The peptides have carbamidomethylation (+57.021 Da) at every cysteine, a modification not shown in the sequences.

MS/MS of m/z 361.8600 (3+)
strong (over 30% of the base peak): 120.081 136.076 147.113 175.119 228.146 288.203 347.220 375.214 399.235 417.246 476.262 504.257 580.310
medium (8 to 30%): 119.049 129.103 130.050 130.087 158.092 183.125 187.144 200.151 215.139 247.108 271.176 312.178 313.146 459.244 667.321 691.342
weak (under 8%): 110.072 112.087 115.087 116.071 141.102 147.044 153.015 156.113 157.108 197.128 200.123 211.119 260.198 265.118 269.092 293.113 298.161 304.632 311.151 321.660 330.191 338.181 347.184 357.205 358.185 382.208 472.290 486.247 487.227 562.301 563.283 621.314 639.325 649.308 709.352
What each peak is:
136.076 imm(Y)
504.257 b4
375.214 b3
288.203 y2
417.246 y3
175.119 y1
347.220 a3
580.310 y4
120.081 imm(F)
228.146 b2
476.262 a4
399.235 y3-H2O
158.092 y1-NH3
691.342 y5-H2O
200.151 a2
667.321 b5
271.176 y2-NH3
639.325 a5
211.119 b2-NH3
293.113 internal EY
157.108 y1-H2O
265.118 internal EY-CO
112.087 imm(R-NH3)
487.227 b4-NH3
649.308 b5-H2O
563.283 y4-NH3
709.352 y5
562.301 y4-H2O
486.247 b4-H2O
200.123 y3-H2O 2+
358.185 b3-NH3
357.205 b3-H2O
Peptide matches: {"RAFEYEIR": "99%"}
Share of listed intensity explained: 77%
Protein: Mitotic checkpoint serine/threonine-protein kinase BUB1 beta (BUB1B, O60566)
Neutral mass: 1082.558 Da
Order not fixed by the main ion series: R1-A2

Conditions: Species: Homo sapiens. Proteins were proteolysed with trypsin. The spectra were recorded with HCD fragmentation.